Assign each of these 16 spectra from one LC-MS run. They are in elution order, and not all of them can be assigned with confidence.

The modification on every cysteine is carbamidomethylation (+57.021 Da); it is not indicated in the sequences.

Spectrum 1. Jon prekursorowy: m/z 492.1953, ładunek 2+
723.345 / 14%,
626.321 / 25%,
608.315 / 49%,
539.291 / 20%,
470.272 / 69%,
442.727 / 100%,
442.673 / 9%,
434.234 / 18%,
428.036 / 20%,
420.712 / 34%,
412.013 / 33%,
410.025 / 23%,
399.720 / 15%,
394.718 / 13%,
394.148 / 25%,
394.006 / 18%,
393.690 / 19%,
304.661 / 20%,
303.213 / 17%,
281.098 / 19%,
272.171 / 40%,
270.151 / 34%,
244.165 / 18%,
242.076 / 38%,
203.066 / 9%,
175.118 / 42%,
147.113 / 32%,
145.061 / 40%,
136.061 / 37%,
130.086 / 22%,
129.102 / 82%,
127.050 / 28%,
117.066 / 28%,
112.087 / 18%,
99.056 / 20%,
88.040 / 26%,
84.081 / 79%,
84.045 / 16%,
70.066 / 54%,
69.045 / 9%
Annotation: 470.272 = y4, 70.066 = P immonium, 175.118 = y1, 272.171 = y2, 145.061 = b2, 242.076 = b3-H2O, 270.151 = y5-H3PO4++, 117.066 = a2, 127.050 = b2-H2O, 88.040 = D immonium, 626.321 = y6-H3PO4, 539.291 = y5-H3PO4, 112.087 = R-NH3 immonium
Sequence: GSDSS(+79.97)PTPR (98%)
Calculated mass: 982.3757 Da
Precursor error: +0.3 ppm
Intensity explained: 38%
Order taken from the database: G1-S2, D3-S5, P6-T7

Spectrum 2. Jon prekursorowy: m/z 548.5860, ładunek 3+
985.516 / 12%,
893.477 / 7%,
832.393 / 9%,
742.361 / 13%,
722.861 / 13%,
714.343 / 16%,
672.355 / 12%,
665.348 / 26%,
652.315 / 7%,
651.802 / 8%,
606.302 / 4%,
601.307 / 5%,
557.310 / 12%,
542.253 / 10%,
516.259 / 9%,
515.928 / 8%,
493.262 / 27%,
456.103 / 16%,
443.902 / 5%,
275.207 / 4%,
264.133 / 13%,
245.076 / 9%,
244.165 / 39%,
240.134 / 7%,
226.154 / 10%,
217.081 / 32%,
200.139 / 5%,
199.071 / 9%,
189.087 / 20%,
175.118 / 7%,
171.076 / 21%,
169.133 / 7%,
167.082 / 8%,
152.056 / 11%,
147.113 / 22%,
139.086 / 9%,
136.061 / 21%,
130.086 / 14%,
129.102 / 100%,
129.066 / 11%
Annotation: 129.102 = y1-H2O, 244.165 = y2, 217.081 = b2, 493.262 = y9-H3PO4++, 665.348 = y12-H3PO4++, 147.113 = y1, 189.087 = a2, 714.343 = y12++, 130.086 = y1-NH3, 722.861 = y13-H3PO4++, 985.516 = y9-H3PO4, 557.310 = y10-H3PO4++, 226.154 = y2-H2O, 542.253 = y9++, 199.071 = b2-H2O, 516.259 = precursor-H3PO4+++ isotope, 651.802 = b12-H3PO4++, 515.928 = precursor-H3PO4+++, 606.302 = y10++
Sequence: TDSEKPFRGSQS(+79.97)PK (70%); or TDSEKPFRGS(+79.97)QSPK (20%)
Protein: Thyroid hormone receptor-associated protein 3 (THRAP3, A0A5F8ADF5)

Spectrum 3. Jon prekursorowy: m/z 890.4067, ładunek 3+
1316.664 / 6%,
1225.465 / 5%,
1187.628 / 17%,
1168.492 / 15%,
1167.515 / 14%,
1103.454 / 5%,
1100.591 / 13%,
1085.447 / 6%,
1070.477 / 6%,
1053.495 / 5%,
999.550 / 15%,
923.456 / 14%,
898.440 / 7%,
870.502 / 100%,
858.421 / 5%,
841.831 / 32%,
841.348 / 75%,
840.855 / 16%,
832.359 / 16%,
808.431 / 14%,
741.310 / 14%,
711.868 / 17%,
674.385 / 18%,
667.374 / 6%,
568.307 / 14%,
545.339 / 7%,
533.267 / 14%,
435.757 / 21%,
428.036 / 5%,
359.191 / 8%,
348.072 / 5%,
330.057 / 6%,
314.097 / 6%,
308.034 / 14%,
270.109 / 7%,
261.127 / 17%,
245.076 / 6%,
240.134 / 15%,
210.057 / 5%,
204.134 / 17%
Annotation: 870.502 = y8, 435.757 = y8++, 674.385 = y6, 1187.628 = y11, 204.134 = y2, 999.550 = y9, 240.134 = b3-H2O, 568.307 = int PVENK, 1100.591 = y10, 359.191 = b4, 898.440 = b9-H3PO4, 545.339 = y5, 667.374 = int PVENKV, 1070.477 = b11-H3PO4, 1316.664 = y12, 1225.465 = b12
Sequence: GTVTGERQS(+79.97)GDGQESTEPVENKVGK (90%); or GT(+79.97)VTGERQSGDGQESTEPVENKVGK (5%)
Calculated mass: 2668.1977 Da
Precursor error: +0.2 ppm
Intensity explained: 45%
Order taken from the database: G1-T4, G5-G12, P18-V19, N21-V23, G24-K25

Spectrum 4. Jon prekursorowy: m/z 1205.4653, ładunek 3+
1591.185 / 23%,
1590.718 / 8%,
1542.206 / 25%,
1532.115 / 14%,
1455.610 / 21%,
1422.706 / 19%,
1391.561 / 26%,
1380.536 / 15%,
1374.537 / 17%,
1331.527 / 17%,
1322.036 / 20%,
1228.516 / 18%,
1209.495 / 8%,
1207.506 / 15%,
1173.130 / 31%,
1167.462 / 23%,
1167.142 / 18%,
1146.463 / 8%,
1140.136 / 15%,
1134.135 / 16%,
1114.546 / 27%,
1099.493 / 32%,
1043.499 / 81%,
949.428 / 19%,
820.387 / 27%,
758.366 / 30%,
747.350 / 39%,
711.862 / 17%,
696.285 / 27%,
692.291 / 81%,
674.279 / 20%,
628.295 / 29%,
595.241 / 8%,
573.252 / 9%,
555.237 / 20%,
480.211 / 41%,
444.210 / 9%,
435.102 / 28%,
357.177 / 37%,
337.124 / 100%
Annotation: 692.291 = y6, 480.211 = y4, 357.177 = b3, 1099.493 = b10, 758.366 = b7, 628.295 = y6-CH4SO, 820.387 = y7, 696.285 = y12-H3PO4++, 1391.561 = y12-H3PO4, 1455.610 = b14-H3PO4, 555.237 = b5-H2O, 674.279 = y6-H2O, 949.428 = y8, 1207.506 = y10, 444.210 = b4, 573.252 = b5, 595.241 = y5
Sequence: NLESEGKPEDEGS(+79.97)TEDEAKS(+79.97)DEEEKPDM(+15.99)EGK (60%); or NLESEGKPEDEGST(+79.97)EDEAKS(+79.97)DEEEKPDM(+15.99)EGK (35%)
Protein: Transcription elongation factor A like 5 (TCEAL5, F6XD25)

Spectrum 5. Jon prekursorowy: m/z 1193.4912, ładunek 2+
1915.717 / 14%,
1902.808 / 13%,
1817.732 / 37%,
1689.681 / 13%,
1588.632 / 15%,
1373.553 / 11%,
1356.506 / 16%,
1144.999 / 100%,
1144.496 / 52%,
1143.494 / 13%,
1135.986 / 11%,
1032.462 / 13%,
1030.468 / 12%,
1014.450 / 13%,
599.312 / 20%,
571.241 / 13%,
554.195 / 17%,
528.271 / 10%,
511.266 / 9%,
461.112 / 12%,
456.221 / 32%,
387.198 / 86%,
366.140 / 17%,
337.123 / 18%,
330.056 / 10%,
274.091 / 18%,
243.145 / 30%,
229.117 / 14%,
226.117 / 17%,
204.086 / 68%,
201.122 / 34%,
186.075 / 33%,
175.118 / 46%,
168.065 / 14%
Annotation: 1144.999 = precursor-H3PO4++ isotope, 387.198 = y3, 1144.496 = precursor-H3PO4++, 175.118 = y1, 1817.732 = y18-H3PO4, 201.122 = a2, 456.221 = y4-H3PO4, 243.145 = int NK, 599.312 = b6, 554.195 = y4, 1356.506 = y12, 1588.632 = y15-H3PO4, 1915.717 = y18, 229.117 = b2, 1689.681 = y16-H3PO4, 571.241 = y5-H3PO4, 1143.494 = y11-H3PO4, 1014.450 = y10-H3PO4, 1030.468 = b10, 1373.553 = y13-H3PO4, 528.271 = b5
Sequence: DLNKGATSQDDESGGIEDS(+79.97)PDR (99%)
Calculated mass: 2384.9605 Da
Precursor error: +3.1 ppm
Intensity explained: 70%
Order taken from the database: D1-L2, N3-K4, T7-D10, D11-D18, P20-D21

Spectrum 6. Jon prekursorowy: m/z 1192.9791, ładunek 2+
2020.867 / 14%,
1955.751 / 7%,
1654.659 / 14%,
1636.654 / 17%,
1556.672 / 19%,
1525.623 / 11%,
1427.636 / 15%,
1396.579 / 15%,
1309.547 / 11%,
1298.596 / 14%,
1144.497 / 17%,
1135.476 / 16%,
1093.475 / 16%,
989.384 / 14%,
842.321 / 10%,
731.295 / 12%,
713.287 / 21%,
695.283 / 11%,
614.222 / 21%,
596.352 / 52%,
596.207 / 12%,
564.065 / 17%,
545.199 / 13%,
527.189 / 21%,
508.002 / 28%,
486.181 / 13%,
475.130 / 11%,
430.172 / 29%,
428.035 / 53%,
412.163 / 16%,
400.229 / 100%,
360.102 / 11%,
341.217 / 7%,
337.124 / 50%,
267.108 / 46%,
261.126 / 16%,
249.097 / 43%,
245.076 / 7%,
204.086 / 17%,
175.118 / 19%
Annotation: 400.229 = y3, 596.352 = y5, 267.108 = b2, 249.097 = b2-H2O, 430.172 = b3, 527.189 = b4-H2O, 713.287 = b6-H2O, 614.222 = b5-H2O, 175.118 = y1, 1556.672 = y14-H3PO4, 1636.654 = y14-H2O, 1093.475 = y9, 412.163 = b3-H2O, 1427.636 = y13-H3PO4, 1396.579 = y12, 1654.659 = y14, 1298.596 = y12-H3PO4, 989.384 = b8, 2020.867 = y18-H3PO4, 545.199 = b4, 731.295 = b6, 1525.623 = y13, 1309.547 = y11, 842.321 = b7-H2O
Sequence: EHYDSVEESSESENS(+79.97)PVPQR (90%); or EHYDSVEESSES(+79.97)ENSPVPQR (10%)
Calculated mass: 2383.9442 Da
Precursor error: -0.2 ppm
Intensity explained: 66%
Order taken from the database: E1-H2, S5-V6, S10-E11, S12-S15, P16-V17, P18-Q19

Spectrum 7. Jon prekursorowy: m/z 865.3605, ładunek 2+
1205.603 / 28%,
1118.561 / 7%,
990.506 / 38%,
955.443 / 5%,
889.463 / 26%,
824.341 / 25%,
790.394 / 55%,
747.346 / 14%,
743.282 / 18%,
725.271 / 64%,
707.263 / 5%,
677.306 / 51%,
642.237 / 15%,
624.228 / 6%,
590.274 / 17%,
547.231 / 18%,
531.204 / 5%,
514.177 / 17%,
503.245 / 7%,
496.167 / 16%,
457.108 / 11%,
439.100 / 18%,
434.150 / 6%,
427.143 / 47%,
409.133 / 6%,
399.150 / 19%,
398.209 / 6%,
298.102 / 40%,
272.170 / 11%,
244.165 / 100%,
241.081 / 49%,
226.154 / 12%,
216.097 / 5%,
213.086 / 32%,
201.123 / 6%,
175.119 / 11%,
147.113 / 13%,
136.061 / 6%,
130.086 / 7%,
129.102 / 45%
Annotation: 244.165 = y2, 790.394 = y8, 677.306 = y7, 241.081 = b2-H3PO4, 427.143 = b4-H3PO4, 129.102 = y1-H2O, 298.102 = b3-H3PO4, 990.506 = y10, 213.086 = int DP, 1205.603 = y12, 889.463 = y9, 743.282 = b7-H3PO4, 590.274 = y6, 514.177 = b5-H3PO4, 642.237 = b6-H3PO4, 147.113 = y1, 226.154 = y2-H2O, 1118.561 = y11, 503.245 = y5, 130.086 = y1-NH3, 201.123 = int TV, 955.443 = b9-H3PO4, 216.097 = int SQ
Sequence: (+42.01)-S(+79.97)EGESQTVLSSGSDPK (99%)
Calculated mass: 1728.7091 Da
Precursor error: -1.5 ppm
Intensity explained: 72%
Order taken from the database: S1-E4, G12-D14

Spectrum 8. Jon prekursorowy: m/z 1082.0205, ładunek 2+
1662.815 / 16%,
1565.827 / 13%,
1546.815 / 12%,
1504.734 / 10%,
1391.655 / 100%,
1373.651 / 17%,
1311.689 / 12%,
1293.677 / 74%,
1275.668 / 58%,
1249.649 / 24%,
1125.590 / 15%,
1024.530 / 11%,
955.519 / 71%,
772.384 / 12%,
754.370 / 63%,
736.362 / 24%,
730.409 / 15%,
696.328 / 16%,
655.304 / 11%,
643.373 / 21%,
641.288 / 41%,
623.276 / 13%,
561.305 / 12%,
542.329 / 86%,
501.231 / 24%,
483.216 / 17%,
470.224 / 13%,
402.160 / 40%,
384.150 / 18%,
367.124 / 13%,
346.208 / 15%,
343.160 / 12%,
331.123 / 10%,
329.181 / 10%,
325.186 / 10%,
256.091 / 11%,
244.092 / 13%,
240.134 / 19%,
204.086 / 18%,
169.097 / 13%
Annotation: 1391.655 = y13, 542.329 = y5, 1293.677 = y13-H3PO4, 955.519 = y9, 754.370 = b9-H2O, 641.288 = b8-H2O, 402.160 = b5, 501.231 = b6, 643.373 = y6, 384.150 = b5-H2O, 1373.651 = y13-H2O, 483.216 = b6-H2O, 696.328 = y13++, 1662.815 = y16, 730.409 = y7, 1125.590 = y11-H3PO4, 346.208 = y3, 169.097 = int PA, 244.092 = b3, 772.384 = b9, 1024.530 = y10-H3PO4, 1504.734 = y14, 329.181 = y3-NH3, 325.186 = int PVQ, 331.123 = b4
Sequence: GADSAVGTLPATS(+79.97)PQSTPVQAK (95%)
Calculated mass: 2162.0256 Da
Precursor error: +0.4 ppm
Intensity explained: 74%
Protein: Treacle ribosome biosis factor 1 (TCOF1, A0A5F8AIZ1)
Order taken from the database: G1-D3, G7-T8, P10-S13, P14-Q15, P18-V19, Q20-K22

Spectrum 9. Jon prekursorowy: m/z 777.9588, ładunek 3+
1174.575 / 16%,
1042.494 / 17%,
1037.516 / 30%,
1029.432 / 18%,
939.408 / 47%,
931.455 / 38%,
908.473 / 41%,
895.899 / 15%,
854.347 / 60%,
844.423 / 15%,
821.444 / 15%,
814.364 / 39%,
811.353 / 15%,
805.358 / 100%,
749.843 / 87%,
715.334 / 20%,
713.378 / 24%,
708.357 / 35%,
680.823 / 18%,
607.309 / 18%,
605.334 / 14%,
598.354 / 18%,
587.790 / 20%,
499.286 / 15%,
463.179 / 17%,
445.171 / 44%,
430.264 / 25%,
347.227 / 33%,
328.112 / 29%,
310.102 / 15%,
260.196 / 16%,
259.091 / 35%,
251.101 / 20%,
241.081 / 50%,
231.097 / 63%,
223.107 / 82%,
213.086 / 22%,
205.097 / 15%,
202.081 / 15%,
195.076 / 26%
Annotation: 231.097 = a2, 241.081 = b2-H2O, 908.473 = y8, 708.357 = y6, 259.091 = b2, 347.227 = y3, 1037.516 = y9, 328.112 = b3-H2O, 587.790 = y10++, 715.334 = y13-H3PO4++, 680.823 = y12++, 607.309 = y5, 1174.575 = y10, 260.196 = y2, 821.444 = y7
Sequence: EESYES(+79.97)S(+79.97)GEHESLTMESLK (45%); or EES(+79.97)YESS(+79.97)GEHESLTMESLK (30%); or EESY(+79.97)ESS(+79.97)GEHESLTMESLK (15%); or EES(+79.97)YES(+79.97)SGEHESLTMESLK (5%)

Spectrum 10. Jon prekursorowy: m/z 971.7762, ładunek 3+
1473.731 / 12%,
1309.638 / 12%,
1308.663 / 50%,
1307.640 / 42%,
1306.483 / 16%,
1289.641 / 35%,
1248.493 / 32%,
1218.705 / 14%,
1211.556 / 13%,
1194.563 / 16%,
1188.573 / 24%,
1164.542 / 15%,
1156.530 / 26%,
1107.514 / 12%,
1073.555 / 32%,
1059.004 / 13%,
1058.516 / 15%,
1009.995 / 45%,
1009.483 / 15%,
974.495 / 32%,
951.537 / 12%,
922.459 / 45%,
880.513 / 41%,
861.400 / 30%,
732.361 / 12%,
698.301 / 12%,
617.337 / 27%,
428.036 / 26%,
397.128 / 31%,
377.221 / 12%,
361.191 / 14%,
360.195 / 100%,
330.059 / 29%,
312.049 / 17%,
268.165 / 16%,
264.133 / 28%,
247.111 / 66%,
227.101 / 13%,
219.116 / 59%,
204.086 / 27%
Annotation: 360.195 = b3, 247.111 = b2, 219.116 = a2, 1289.641 = y11, 1073.555 = y9, 974.495 = y8, 861.400 = y7, 617.337 = y5, 1188.573 = y10, 1164.542 = y22-H3PO4++, 1009.483 = y18++, 732.361 = y6
Sequence: M(+15.99)VIQGPSS(+79.97)PQGEAM(+15.99)VTDVLEDQKEGR (65%); or M(+15.99)VIQGPS(+79.97)SPQGEAM(+15.99)VTDVLEDQKEGR (20%)

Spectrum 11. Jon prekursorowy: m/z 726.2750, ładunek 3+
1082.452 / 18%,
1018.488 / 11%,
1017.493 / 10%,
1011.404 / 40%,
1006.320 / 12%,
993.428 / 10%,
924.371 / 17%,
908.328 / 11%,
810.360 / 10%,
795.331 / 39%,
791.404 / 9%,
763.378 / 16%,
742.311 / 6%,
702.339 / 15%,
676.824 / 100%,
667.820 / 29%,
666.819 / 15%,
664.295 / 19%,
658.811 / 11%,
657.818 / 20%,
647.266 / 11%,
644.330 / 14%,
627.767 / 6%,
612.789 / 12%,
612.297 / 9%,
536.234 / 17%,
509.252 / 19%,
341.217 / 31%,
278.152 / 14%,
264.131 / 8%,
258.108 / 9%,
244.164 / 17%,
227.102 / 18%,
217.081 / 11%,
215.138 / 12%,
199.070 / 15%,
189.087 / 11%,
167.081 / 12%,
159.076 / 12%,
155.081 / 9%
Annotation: 1011.404 = y8, 795.331 = y6, 664.295 = y5, 1082.452 = y9, 536.234 = y4, 924.371 = y7, 278.152 = y2, 1006.320 = b9-H2O, 159.076 = b2, 647.266 = y5-NH3
Sequence: SATLS(+79.97)S(+79.97)TESAASEMQEEMK (20%); or SATLS(+79.97)STES(+79.97)AASEMQEEMK (10%); or SAT(+79.97)LS(+79.97)STESAASEMQEEMK (10%); or SAT(+79.97)LSS(+79.97)TESAASEMQEEMK (10%)

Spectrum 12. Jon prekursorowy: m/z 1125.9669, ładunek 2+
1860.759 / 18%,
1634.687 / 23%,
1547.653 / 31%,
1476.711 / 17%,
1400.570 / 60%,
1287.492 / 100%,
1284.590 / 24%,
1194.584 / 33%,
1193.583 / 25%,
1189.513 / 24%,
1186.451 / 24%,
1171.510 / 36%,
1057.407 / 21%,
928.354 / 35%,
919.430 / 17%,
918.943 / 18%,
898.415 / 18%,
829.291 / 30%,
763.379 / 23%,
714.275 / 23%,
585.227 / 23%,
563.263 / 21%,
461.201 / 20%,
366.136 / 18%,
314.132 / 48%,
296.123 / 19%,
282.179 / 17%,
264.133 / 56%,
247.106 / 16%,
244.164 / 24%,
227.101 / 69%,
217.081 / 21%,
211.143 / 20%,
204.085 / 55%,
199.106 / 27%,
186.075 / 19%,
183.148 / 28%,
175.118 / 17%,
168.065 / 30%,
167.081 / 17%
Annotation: 1287.492 = y11, 1400.570 = y12, 314.132 = int SPE, 928.354 = y8, 1547.653 = y13, 829.291 = y7, 244.164 = y2, 1186.451 = y10, 1189.513 = y11-H3PO4, 585.227 = y5, 714.275 = y6, 1634.687 = y14, 217.081 = b2, 1057.407 = y9, 461.201 = int PESF, 296.123 = int SPE-H2O, 1860.759 = y16
Sequence: ESSSPESFITEEVDESSS(+79.97)PK (75%); or ESSSPESFITEEVDESS(+79.97)SPK (10%); or ESSSPESFITEEVDES(+79.97)SSPK (10%)

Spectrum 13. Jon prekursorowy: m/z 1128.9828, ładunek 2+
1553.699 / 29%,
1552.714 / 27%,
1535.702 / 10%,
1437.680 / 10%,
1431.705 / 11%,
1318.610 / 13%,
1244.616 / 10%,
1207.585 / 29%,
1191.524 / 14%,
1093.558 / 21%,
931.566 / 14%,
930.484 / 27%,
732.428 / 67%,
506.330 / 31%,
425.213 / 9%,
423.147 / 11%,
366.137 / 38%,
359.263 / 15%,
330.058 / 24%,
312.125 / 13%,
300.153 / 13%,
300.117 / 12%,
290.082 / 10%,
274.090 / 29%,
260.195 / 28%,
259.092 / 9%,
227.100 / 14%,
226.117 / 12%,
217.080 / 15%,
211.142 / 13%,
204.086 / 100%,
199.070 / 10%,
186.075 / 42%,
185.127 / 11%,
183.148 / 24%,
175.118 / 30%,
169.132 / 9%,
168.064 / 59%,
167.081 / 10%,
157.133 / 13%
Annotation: 732.428 = y6, 506.330 = y4, 1207.585 = y10-H3PO4, 260.195 = y2, 1552.714 = y13-H3PO4, 930.484 = y8-H3PO4, 1093.558 = y9-H3PO4, 359.263 = y3, 1191.524 = y9, 300.153 = b3, 157.133 = a2, 423.147 = int DSGY, 185.127 = b2, 1437.680 = y12-H3PO4
Sequence: ALDSGYDTENYES(+79.97)PEFVLK (99%)
Calculated mass: 2255.9511 Da
Precursor error: -0.0 ppm
Intensity explained: 36%
Order taken from the database: A1-L2, S4-N10, Y11-S13, P14-E15, L18-K19

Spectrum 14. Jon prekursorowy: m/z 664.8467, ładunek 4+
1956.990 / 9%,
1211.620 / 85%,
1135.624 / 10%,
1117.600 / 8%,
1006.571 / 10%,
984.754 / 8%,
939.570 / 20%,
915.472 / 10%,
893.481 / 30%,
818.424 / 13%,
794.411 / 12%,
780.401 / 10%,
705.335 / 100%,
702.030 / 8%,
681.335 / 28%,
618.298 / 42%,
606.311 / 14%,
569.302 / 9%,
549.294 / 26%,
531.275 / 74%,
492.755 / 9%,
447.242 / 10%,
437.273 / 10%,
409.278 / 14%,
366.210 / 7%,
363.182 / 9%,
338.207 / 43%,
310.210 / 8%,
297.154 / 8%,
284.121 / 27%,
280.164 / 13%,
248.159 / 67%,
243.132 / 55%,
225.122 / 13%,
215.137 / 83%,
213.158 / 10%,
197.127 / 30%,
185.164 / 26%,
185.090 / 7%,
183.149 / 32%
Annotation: 705.335 = y7, 1211.620 = y13-H3PO4, 215.137 = a2, 531.275 = y5, 248.159 = y2, 243.132 = b2, 338.207 = b3-H2O, 618.298 = y6, 284.121 = int PAD, 185.164 = int LV-CO, 549.294 = y11-H3PO4++, 606.311 = y13-H3PO4++, 225.122 = b2-H2O, 818.424 = y8, 915.472 = y9, 213.158 = int LV, 437.273 = b4-H2O, 492.755 = y10-H3PO4++, 363.182 = y3, 1117.600 = b10-H2O, 185.090 = int SP
Sequence: ELLVSQHTVQLVGGLS(+79.97)PLSSPADTK (99%)
Calculated mass: 2655.3521 Da
Precursor error: +2.1 ppm
Intensity explained: 73%
Protein: Apoptotic chromatin condensation inducer in the nucleus (ACIN1, A0A1D5QZ94)
Order taken from the database: E1-L2, L3-S16, P21-A22, T24-K25

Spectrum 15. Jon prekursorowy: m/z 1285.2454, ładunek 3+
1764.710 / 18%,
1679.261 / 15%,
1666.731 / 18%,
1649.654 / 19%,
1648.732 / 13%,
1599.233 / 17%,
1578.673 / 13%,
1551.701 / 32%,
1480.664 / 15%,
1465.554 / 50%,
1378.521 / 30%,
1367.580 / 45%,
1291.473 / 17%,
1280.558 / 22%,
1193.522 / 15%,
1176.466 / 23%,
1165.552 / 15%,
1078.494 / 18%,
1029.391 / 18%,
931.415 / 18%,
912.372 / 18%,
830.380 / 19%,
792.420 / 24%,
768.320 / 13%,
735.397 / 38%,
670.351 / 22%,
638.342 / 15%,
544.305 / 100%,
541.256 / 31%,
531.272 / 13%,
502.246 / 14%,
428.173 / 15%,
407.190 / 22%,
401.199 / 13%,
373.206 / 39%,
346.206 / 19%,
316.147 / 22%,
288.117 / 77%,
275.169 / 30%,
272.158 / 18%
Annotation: 544.305 = y6, 288.117 = b3, 1465.554 = y14, 1367.580 = y14-H3PO4, 373.206 = a4, 1551.701 = y16-H3PO4, 541.256 = b6-H2O, 275.169 = y3, 1378.521 = y13, 1176.466 = y11, 670.351 = y8-H3PO4, 1280.558 = y13-H3PO4, 316.147 = int DSL, 407.190 = int PPPD, 346.206 = y4, 830.380 = y9-H3PO4, 931.415 = y10-H3PO4, 1029.391 = y10, 272.158 = int GIT, 1078.494 = y11-H3PO4, 1666.731 = y17-H3PO4, 1764.710 = y17, 1599.233 = y32-H3PO4++, 1480.664 = y15-H3PO4, 638.342 = int PPDSLK, 1193.522 = y12-H3PO4, 1165.552 = b12, 502.246 = b5, 768.320 = y8, 401.199 = b4
Sequence: TEGITGPPPDSLKPMGPDDAIDALSSDFTCGS(+79.97)PTAAGK (90%)
Calculated mass: 3852.7111 Da
Precursor error: +0.8 ppm
Intensity explained: 81%
Order taken from the database: T1-G3, G6-L12, K13-I21, D22-L24, S26-D27, T29-C30, G31-S32, P33-T34, A36-K38

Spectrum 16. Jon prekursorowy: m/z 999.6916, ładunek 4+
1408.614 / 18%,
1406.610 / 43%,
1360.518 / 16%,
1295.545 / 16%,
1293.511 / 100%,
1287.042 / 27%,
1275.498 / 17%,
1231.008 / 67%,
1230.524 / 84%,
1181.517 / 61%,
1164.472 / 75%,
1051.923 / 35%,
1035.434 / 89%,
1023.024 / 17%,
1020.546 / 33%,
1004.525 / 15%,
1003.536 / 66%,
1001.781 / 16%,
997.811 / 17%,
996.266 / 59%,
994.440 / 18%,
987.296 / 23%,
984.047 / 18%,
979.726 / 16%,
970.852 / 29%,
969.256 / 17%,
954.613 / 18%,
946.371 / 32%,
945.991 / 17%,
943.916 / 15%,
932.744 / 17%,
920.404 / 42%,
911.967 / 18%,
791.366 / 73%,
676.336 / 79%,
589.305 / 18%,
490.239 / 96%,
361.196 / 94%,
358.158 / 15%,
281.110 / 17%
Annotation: 1293.511 = y10, 490.239 = y3, 361.196 = y2, 1035.434 = y8, 1230.524 = b21-NH3++, 676.336 = y5, 1164.472 = y9, 791.366 = y6, 1003.536 = b9-NH3, 1181.517 = b20++, 1406.610 = y11, 920.404 = y7, 1051.923 = b18-NH3++, 1020.546 = b9, 1287.042 = b22-NH3++, 589.305 = y4, 994.440 = y16-H2O++, 1275.498 = y10-H2O, 1295.545 = b22++, 358.158 = int LED
Sequence: QRPHSLSITPEAFDS(+79.97)DEELEDILEEDEDSVEWR (75%); or QRPHSLSIT(+79.97)PEAFDSDEELEDILEEDEDSVEWR (5%)

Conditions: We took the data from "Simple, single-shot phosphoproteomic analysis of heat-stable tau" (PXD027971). The study covers Macaca mulatta and Rattus norvegicus. Sample details: material: dorsolateral prefrontal cortex; time: 7 years of age; age group: young; extract: heat-stable fraction, TiO2 phosphopeptide enrichment. Proteins were digested with trypsin. The mass spectrometer was Q Exactive.